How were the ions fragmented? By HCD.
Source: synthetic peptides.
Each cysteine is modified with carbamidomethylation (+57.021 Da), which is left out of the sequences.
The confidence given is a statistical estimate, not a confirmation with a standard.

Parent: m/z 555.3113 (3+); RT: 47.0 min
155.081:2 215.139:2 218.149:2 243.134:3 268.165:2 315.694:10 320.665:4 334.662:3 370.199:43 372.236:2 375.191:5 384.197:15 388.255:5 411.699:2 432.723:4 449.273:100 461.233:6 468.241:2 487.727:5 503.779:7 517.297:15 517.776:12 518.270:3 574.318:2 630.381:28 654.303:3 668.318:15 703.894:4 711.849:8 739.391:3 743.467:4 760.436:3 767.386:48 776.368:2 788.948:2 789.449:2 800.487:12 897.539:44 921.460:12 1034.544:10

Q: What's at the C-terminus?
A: Lysine (K)

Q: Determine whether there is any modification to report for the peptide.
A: Nope.

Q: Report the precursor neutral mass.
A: Evaluating 3 × (m/z − 1.00728) gives 1662.912 Da.

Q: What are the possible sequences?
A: SGLCHIVPGIIEAVAK
Conf.: confident, 99%

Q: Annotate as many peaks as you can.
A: 155.08 PG internal | 215.14 IE-CO internal | 218.15 y2 | 243.13 IE internal | 268.17 PGI internal | 315.69 y6++ | 334.66 b6++ | 372.24 y7++ | 375.19 b7-H2O++ | 384.20 b7++ | 388.26 y4 | 432.72 b8++ | 449.27 y9++ | 461.23 b9++ | 517.30 y5 | 517.78 b10++ | 574.32 b11++ | 630.38 y6 | 668.32 b6 | 703.89 y13++ | 739.39 a7 | 743.47 y7 | 760.44 y14++ | 767.39 b7 | 788.95 y15++ | 789.45 y15++ iso1 | 800.49 y8 | 897.54 y9 | 921.46 b9 | 1034.54 b10

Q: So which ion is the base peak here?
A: Assignment for m/z 449.273: y9++, i.e. the last 9 residues (PGIIEAVAK), charge 2+.

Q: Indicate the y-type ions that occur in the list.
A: y2, y4, y5, y6, y7, y8, y9, y13, y14 and y15.

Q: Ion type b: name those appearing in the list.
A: b6, b7, b8, b9, b10 and b11.

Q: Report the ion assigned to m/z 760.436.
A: m/z 760.436 is y14++: the last 14 residues (LCHIVPGIIEAVAK), charge 2+.